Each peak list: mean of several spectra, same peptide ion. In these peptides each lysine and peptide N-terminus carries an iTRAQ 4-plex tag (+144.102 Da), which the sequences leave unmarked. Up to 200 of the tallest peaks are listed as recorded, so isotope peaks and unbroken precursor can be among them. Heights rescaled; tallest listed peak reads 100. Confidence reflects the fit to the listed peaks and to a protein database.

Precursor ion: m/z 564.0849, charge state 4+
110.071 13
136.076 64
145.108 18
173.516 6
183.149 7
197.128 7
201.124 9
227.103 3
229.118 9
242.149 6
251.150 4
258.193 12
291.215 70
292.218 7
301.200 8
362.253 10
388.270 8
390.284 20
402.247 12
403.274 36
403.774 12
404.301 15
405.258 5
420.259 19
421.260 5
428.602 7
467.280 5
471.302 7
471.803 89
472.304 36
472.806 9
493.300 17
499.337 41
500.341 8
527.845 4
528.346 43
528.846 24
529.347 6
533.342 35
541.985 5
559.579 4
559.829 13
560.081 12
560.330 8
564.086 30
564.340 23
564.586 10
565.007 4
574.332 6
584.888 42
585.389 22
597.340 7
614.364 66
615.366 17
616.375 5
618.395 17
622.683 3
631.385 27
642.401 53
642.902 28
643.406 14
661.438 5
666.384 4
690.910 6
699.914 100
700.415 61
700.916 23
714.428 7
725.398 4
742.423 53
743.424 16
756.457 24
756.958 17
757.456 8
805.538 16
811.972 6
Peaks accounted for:
mz,ion
291.215,y1+ +K
420.259,y2+ +E
533.342,y3+ +I
805.538,y4+ +K
403.274,y4++
471.803,y5++ +H
528.346,y6++ +L
584.888,y7++ +L
642.401,y8++ +D
428.602,y8+++
699.914,y9++ +D
756.457,y10++ +I
258.193,b1+ +I
499.337,b3+ +LQ
614.364,b4+ +D
742.423,b5+ +Q
574.332,b12+++
402.247,y2-H2O+
690.910,y9-H2O++
811.972,y11-NH3++
597.340,b4-NH3+
725.398,b5-NH3+
714.428,a5+
559.579,parent-H2O++++
559.829,parent-NH3++++
564.086,parent++++
201.124,int ID-CO
229.118,int ID
242.149,int LQ
251.150,int LH
110.071,imm H
145.108,tag ion
292.218,y1+ isotope
403.774,y4++ isotope
421.260,y2+ isotope
472.304,y5++ isotope
472.806,y5++ 2nd isotope
500.341,b3+ isotope
528.846,y6++ isotope
529.347,y6++ 2nd isotope
560.081,parent-NH3++++ isotope
560.330,parent-NH3++++ 2nd isotope
564.340,parent++++ isotope
564.586,parent++++ 2nd isotope
585.389,y7++ isotope
615.366,b4+ isotope
616.375,b4+ 2nd isotope
642.902,y8++ isotope
643.406,y8++ 2nd isotope
700.415,y9++ isotope
700.916,y9++ 2nd isotope
743.424,b5+ isotope
756.958,y10++ isotope
757.456,y10++ 2nd isotope
Best hit: ILQDQIDDLLHKIEK (0.99)
Modified residues: only the fixed ones
Molecular formula: C93[13C]9H173N24[15N]3O29
Intensity explained: 83%
Protein: GRIP and coiled-coil domain-containing protein (PF3D7_0305200, O97237)
Location: 892-906
Residues whose order the peaks leave open: L2-Q3

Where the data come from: Sample: Plasmodium falciparum. Fragmentation was carried out by HCD.